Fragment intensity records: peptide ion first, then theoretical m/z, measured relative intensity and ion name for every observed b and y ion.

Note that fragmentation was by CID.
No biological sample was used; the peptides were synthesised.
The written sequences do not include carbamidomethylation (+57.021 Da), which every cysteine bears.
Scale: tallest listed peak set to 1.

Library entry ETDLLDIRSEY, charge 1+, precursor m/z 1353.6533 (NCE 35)
554.257(0.040) y4,
667.341(1.000) y5,
782.368(0.040) y6,
895.452(0.010) y7,
956.505(0.050) b8,
1008.536(0.650) y8,
1043.537(0.020) b9,
1123.563(0.050) y9,
1172.579(0.180) b10,
1224.611(0.130) y10

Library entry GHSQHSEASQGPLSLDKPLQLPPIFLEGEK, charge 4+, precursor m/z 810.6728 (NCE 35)
333.177(0.010) y3,
410.178(0.010) b4,
417.678(0.030) b8(2+),
418.232(0.010) y7(2+),
461.194(0.040) b9(2+),
462.219(0.020) y4,
466.758(0.040) y8(2+),
506.243(0.010) b15(3+),
515.284(0.880) y9(2+),
525.223(0.150) b10(2+),
536.984(0.020) y14(3+),
544.585(0.060) b16(3+),
553.734(0.330) b11(2+),
571.826(0.030) y10(2+),
575.304(0.020) y5,
602.260(0.050) b12(2+),
613.021(0.020) y16(3+),
634.269(0.010) b6,
635.856(0.010) y11(2+),
657.329(0.020) b19(3+),
658.803(0.240) b13(2+),
679.726(0.030) y18(3+),
700.015(0.240) b20(3+),
702.319(0.200) b14(2+),
712.077(0.320) y19(3+),
722.372(0.080) y6,
731.084(0.090) y20(3+),
737.710(0.790) b21(3+),
740.924(0.040) y13(2+),
758.861(0.180) b15(2+),
763.312(0.050) b7,
770.061(0.120) b22(3+),
773.770(0.090) y21(3+),
802.412(0.070) b23(3+),
802.781(0.020) y22(3+),
816.374(0.040) b16(2+),
826.460(0.010) y23(3+),
834.349(0.050) b8,
835.456(0.070) y7,
840.106(0.030) b24(3+),
862.485(0.120) y15(2+),
880.422(0.050) b17(2+),
898.485(0.010) y25(3+),
919.027(0.200) y16(2+),
921.381(0.070) b9,
928.948(0.010) b18(2+),
932.509(0.230) y8,
944.171(0.040) y26(3+),
962.543(0.280) y17(2+),
969.838(0.030) b27(3+),
985.490(0.060) b19(2+),
986.857(0.030) y27(3+),
988.845(0.040) b28(3+),
1015.868(0.050) y28(3+),
1019.085(0.080) y18(2+),
1029.562(0.730) y9,
1031.859(0.150) b29(3+),
1049.439(0.370) b10,
1061.554(0.020) y29(3+),
1067.612(0.410) y19(2+),
1096.122(0.340) y20(2+),
1106.461(1.000) b11,
1142.646(0.070) y10,
1160.152(0.030) y21(2+),
1203.514(0.020) b12,
1239.186(0.010) y23(2+),
1259.656(0.020) b24(2+)

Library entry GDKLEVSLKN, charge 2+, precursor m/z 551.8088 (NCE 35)
173.056(0.016) b2,
261.156(0.188) y2,
272.142(0.016) b5(2+),
301.151(0.062) b3,
321.676(0.016) b6(2+),
345.195(0.125) y6(2+),
365.193(0.031) b7(2+),
374.240(0.141) y3,
401.737(0.047) y7(2+),
414.235(0.453) b4,
421.735(0.062) b8(2+),
461.272(0.484) y4,
465.785(0.766) y8(2+),
485.782(0.375) b9(2+),
523.298(0.250) y9(2+),
543.277(0.875) b5,
560.340(0.250) y5,
642.346(0.672) b6,
689.383(0.609) y6,
729.378(0.234) b7,
802.467(0.438) y7,
842.462(1.000) b8,
930.562(0.016) y8,
970.557(0.375) b9

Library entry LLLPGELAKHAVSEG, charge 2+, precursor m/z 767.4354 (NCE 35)
227.175(0.030) b2,
292.114(0.020) y3,
340.259(0.040) b3,
391.182(0.020) y4,
462.219(0.010) y5,
468.300(0.020) b9(2+),
494.334(0.020) b5,
549.283(0.020) y11(2+),
572.348(0.050) b11(2+),
597.809(1.000) y12(2+),
599.278(0.080) y6,
621.882(0.210) b12(2+),
623.376(0.030) b6,
654.351(0.370) y13(2+),
665.398(0.070) b13(2+),
710.893(0.040) y14(2+),
727.373(0.130) y7,
729.919(0.100) b14(2+),
736.460(0.050) b7,
798.410(0.070) y8,
807.497(0.040) b8,
911.495(0.060) y9,
935.592(0.020) b9,
1040.537(0.030) y10,
1097.559(0.030) y11,
1143.688(0.040) b11,
1194.611(0.320) y12,
1242.757(0.040) b12,
1307.695(0.020) y13

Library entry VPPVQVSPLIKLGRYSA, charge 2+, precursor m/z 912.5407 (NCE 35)
294.181(0.010) b3,
393.250(0.010) b4,
521.308(0.050) b5,
553.273(0.040) y5,
620.377(0.070) b6,
666.357(0.050) y6,
707.409(0.040) b7,
716.420(0.020) y13(2+),
742.969(0.020) b14(2+),
794.452(0.070) y7,
814.480(0.210) y15(2+),
824.501(0.050) b15(2+),
863.007(1.000) y16(2+),
868.017(0.050) b16(2+),
1030.630(0.040) b10,
1117.673(0.140) y10,
1158.724(0.010) b11,
1204.705(0.180) y11,
1271.809(0.020) b12,
1303.773(0.080) y12,
1431.832(0.050) y13,
1530.900(0.010) y14,
1627.953(0.130) y15

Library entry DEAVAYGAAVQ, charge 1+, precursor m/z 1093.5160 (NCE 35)
445.241(0.010) y5,
608.304(0.050) y6,
649.283(0.030) b6,
679.341(0.050) y7,
706.304(0.030) b7,
777.341(0.130) b8,
778.409(0.010) y8,
848.378(0.450) b9,
849.446(0.030) y9,
947.447(1.000) b10

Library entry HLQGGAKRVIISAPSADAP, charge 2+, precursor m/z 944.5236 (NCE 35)
557.257(0.080) y6,
564.289(0.020) b6,
630.880(0.010) b12(2+),
666.399(0.040) b13(2+),
715.326(0.040) y8,
758.441(0.030) b15(2+),
793.960(0.080) b16(2+),
819.452(0.030) y17(2+),
828.410(0.040) y9,
848.485(0.030) b8,
851.473(0.980) b17(2+),
875.994(0.040) y18(2+),
886.992(1.000) b18(2+),
1060.637(0.090) b10,
1173.721(0.210) b11,
1196.663(0.020) y12,
1260.754(0.020) b12,
1324.758(0.030) y13,
1331.791(0.260) b13,
1395.795(0.020) y14,
1452.817(0.020) y15,
1509.838(0.040) y16,
1637.897(0.020) y17

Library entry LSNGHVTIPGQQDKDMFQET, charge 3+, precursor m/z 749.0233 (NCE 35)
249.108(0.020) y2,
377.167(0.030) y3,
411.727(0.040) b8(2+),
507.216(0.010) y8(2+),
509.247(0.010) b5,
524.235(0.040) y4,
552.793(0.040) b11(2+),
571.245(0.020) y9(2+),
608.315(0.070) b6,
616.823(0.050) b12(2+),
635.274(0.030) y10(2+),
655.276(0.040) y5,
663.785(0.030) y11(2+),
674.336(0.050) b13(2+),
709.363(0.710) b7,
712.312(0.270) y12(2+),
738.384(0.070) b14(2+),
768.854(0.050) y13(2+),
770.303(0.030) y6,
795.897(0.070) b15(2+),
819.377(0.020) y14(2+),
822.447(0.380) b8,
861.417(0.330) b16(2+),
898.398(0.030) y7,
919.500(0.010) b9,
934.952(0.510) b17(2+),
937.441(0.010) y16(2+),
965.952(0.030) y17(2+),
976.521(0.020) b10,
998.981(1.000) b18(2+),
1013.424(0.040) y8,
1022.973(0.020) y18(2+),
1063.502(0.240) b19(2+),
1066.489(0.020) y19(2+),
1104.580(0.030) b11,
1141.483(0.010) y9